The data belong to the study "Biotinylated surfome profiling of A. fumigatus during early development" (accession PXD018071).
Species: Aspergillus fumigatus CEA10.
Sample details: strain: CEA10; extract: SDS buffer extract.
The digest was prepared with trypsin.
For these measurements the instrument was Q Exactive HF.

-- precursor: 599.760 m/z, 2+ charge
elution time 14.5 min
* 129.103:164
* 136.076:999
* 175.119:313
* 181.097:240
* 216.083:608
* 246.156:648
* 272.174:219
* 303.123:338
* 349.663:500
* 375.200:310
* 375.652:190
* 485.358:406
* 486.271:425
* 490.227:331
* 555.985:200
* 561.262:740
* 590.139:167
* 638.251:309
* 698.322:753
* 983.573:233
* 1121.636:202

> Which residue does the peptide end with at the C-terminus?
Arginine, R.

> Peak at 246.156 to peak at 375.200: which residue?
The spacing comes out at 129.044. That corresponds to glutamate (E), residue mass 129.043.

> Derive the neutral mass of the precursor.
1197.505 Da, from (m/z − 1.00728) × 2.

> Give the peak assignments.
175.119,y1
246.156,y2
375.200,y3
490.227,y4
561.262,y5
698.322,y6
349.663,y6^2+
638.251,b5
181.097,a2
136.076,Imm-Y

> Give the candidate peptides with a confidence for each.
[-17.0265]-QPYEHADEAR (99%)